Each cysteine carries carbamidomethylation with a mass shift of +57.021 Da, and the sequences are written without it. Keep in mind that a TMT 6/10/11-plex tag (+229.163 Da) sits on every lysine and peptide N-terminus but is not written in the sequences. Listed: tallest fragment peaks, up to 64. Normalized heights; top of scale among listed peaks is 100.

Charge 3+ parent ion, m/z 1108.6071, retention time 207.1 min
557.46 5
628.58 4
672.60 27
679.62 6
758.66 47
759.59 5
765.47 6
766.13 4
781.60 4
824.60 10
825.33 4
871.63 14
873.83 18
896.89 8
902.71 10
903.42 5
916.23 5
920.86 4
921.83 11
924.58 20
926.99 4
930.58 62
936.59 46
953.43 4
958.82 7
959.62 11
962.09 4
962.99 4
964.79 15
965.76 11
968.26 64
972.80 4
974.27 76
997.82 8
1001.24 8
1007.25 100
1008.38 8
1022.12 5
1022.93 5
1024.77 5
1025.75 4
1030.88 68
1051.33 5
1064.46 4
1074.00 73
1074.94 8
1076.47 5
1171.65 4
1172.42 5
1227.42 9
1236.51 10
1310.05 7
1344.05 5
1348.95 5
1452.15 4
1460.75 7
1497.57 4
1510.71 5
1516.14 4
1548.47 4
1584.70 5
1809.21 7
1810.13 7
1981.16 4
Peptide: TLLAAGDKDGDGKIGVE(me)EFSTLVAES - 70%; or TLLAAGDKDGDGKIGVEE(me)FSTLVAES - 15%
The fragments leave the site open.
Fragment annotation under the best match: b3 = 557.46; b4 = 628.58; b9^2+ = 672.60; b11^2+ = 758.66; b18^3+ = 824.60; b7 = 871.63; b19^3+ = 873.83; b20^3+ = 902.71; b21^3+ = 936.59; b22^3+ = 974.27; b23-H2O^3+ or b23-NH3^3+ = 1001.24; b23^3+ = 1007.25; b14^2+ = 1022.12; b24^3+ = 1030.88; b25^3+ = 1074.00; b17^2+ = 1171.65; y19^2+ or b18-H2O^2+ = 1227.42; b18^2+ = 1236.51; b19^2+ = 1310.05; y22^2+ = 1348.95; y25^2+ = 1497.57; y17 = 1981.16

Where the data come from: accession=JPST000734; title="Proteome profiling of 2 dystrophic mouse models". Sample organism: Mus musculus. Sample conditions: strain: C57BL/6 background; material: tibialis anterior muscle; health: mixed: healthy and Duchenne muscular dystrophy models; time: 16 weeks of age; multiplexed genotypes: wild type, mdx, mdx52 (3 mice each). Peptides were produced with trypsin as the protease. Precursors were fragmented using CID; instrument: Q Exactive. The fragment scans are low resolution (about ±0.5 m/z).